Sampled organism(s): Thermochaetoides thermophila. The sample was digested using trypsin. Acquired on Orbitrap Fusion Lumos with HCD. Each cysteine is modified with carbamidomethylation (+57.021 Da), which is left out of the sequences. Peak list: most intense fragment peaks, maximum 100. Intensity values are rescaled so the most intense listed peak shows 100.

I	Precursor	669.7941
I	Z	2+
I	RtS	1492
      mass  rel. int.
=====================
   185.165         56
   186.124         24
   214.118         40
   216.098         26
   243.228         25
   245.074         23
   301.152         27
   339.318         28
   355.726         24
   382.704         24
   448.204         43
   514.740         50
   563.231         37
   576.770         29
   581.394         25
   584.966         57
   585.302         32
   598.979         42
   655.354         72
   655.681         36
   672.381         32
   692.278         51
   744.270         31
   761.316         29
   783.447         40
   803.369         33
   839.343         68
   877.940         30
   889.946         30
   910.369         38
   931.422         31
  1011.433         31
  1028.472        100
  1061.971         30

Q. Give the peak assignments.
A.
a2	186.124
b2	214.118
y2-H2O	245.074
internal-DGK	301.152
y4	448.204
y5	563.231
y6	692.278
y7	839.343
y8	910.369
y9	1011.433

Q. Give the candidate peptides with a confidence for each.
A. VNNTAFEDGKDE (very high)

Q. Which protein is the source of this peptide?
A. Amine oxidase domain-containing protein (CTHT_0057670, G0SCL6, Chaetomium thermophilum), residues 687 to 698.

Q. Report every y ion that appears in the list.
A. y4, y5, y6, y7, y8 and y9.

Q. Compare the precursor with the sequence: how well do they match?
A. The error is +0.1 ppm, given a calculated m/z of 669.7940.

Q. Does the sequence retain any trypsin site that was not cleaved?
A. After K10; 1 in total.